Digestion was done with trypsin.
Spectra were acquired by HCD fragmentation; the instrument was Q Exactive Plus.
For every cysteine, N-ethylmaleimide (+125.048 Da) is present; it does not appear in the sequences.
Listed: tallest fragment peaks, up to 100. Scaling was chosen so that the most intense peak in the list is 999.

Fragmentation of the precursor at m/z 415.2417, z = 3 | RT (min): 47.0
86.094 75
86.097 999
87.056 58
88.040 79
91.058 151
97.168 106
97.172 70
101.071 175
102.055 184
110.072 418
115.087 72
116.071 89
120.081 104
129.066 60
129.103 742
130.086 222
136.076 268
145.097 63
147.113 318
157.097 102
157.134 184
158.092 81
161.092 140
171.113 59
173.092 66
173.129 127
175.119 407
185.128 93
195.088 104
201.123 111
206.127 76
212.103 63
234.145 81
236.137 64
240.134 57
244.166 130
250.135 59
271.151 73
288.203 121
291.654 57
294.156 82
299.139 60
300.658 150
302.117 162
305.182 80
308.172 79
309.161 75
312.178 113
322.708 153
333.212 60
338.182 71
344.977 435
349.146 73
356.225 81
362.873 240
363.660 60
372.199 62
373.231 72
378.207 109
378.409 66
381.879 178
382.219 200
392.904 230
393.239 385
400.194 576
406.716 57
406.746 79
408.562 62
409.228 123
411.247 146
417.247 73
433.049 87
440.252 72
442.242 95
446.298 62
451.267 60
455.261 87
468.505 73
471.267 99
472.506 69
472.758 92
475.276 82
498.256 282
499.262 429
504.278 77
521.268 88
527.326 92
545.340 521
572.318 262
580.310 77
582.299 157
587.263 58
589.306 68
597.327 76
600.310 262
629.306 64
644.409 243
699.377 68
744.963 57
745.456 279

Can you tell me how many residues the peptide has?
It has 10 residues.

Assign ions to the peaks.
147.11 is y(1) +K; 545.34 is y(4) +ELR; 644.41 is y(5) +V; 322.71 is y(5) 2+; 745.46 is y(6) +T; 373.23 is y(6) 2+; 271.15 is b(2) +RN; 400.19 is b(3) +E; 499.26 is b(4) +V; 250.14 is b(4) 2+; 600.31 is b(5) +T; 300.66 is b(5) 2+; 699.38 is b(6) +V; 129.10 is y(1)-H2O; 130.09 is y(1)-NH3; 527.33 is y(4)-H2O; 582.30 is b(5)-H2O; 291.65 is b(5)-H2O 2+; 372.20 is a(3); 471.27 is a(4); 572.32 is a(5); 86.10 is imm L/I; 87.06 is imm N; 102.06 is imm E

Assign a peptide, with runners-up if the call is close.
RNEVTVELRK
Confidence: high
Runners-up: none in contention

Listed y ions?
y1, y4, y5 and y6.

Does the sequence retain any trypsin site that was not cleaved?
2, namely after R1 and R9.